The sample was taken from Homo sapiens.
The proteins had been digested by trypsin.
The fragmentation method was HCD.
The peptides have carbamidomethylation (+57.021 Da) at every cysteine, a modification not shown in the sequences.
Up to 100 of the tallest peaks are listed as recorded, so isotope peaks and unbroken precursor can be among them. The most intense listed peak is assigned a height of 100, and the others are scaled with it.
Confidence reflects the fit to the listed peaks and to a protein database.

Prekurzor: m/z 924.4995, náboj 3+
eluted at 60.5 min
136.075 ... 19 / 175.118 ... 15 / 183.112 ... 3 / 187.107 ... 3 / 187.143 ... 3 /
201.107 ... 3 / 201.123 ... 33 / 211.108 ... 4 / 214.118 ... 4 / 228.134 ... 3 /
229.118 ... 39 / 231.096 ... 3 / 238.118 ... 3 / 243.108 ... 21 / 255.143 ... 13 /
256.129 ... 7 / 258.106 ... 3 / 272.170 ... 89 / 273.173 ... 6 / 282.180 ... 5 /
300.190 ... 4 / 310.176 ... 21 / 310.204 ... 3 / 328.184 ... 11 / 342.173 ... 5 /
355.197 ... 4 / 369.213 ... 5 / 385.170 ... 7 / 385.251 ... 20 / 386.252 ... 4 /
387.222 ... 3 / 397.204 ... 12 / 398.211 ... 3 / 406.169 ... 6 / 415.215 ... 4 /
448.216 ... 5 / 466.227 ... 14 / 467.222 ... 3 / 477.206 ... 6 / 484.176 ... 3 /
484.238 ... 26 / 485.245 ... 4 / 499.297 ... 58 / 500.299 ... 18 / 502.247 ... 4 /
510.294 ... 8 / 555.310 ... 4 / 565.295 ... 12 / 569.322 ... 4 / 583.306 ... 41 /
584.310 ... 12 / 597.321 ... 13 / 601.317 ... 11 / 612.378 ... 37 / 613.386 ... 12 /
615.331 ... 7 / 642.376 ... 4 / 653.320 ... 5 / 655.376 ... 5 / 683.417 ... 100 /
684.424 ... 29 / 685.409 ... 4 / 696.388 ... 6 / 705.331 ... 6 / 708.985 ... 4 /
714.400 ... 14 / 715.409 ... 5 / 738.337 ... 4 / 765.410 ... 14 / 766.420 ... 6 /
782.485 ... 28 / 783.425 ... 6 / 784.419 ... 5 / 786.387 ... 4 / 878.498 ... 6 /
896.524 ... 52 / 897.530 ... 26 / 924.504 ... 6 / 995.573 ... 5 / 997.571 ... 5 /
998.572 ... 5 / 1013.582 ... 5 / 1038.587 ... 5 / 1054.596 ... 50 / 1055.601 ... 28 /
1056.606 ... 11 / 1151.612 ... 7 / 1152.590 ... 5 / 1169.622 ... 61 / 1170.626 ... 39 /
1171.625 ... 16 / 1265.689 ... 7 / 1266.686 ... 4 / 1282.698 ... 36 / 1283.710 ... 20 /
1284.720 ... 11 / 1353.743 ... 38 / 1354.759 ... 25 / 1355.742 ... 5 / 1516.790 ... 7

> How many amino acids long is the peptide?
26 residues.

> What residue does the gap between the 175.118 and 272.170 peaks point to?
The spacing of 97.052 matches proline (P), whose residue mass is 97.053.

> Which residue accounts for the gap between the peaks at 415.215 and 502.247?
Here the gap is 87.032, a match for serine (S) with its residue mass of 87.032.

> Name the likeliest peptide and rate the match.
EVVSSVLSLVNQYALDGTNVAINIPR
P(correct): 99%

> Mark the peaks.
imm. Y (136.075); y1 (175.118); int. VS (187.107); a2 (201.123); b2-H2O (211.108); int. VN (214.118); int. IN (228.134); b2 (229.118); int. NQ (243.108); y2-NH3 (255.143); y2 (272.170); y2 iso1 (273.173); a3 (300.190); b3-H2O (310.176); b3 (328.184); int. VNQ (342.173); y3 (385.251); y3 iso1 (386.252); a4 (387.222); b4-H2O (397.204); b4-H2O iso1 (398.211); int. NQY (406.169); b4 (415.215); int. NQYA (477.206); b5-H2O (484.238); b5-H2O iso1 (485.245); y4 (499.297); y4 iso1 (500.299); b5 (502.247); b6-H2O (583.306); b6-H2O iso1 (584.310); b6 (601.317); y5 (612.378); y5 iso1 (613.386); y6 (683.417); y6 iso1 (684.424); b7-H2O (696.388); b7 (714.400); b7 iso1 (715.409); y7 (782.485); b8-H2O (783.425); y8 (896.524); y8 iso1 (897.530); prec+++ (924.504); b10-H2O (995.573); y9 (997.571); y9 iso1 (998.572); b10 (1013.582); y10 (1054.596); y10 iso1 (1055.601); y10 iso2 (1056.606); y11-H2O (1151.612); y11-NH3 (1152.590); y11 (1169.622); y11 iso1 (1170.626); y11 iso2 (1171.625); y12-NH3 (1265.689); y12-NH3 iso1 (1266.686); y12 (1282.698); y12 iso1 (1283.710); y12 iso2 (1284.720); y13 (1353.743); y14 (1516.790)

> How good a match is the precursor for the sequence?
Computed m/z 924.5028, giving -3.5 ppm error.

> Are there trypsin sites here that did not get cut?
No.

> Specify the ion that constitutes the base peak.
The peak at m/z 683.417 belongs to y6, i.e. the last 6 residues (AINIPR), charge 1+.

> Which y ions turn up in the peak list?
y1, y2, y3, y4, y5, y6, y7, y8, y9, y10, y11, y12, y13 and y14.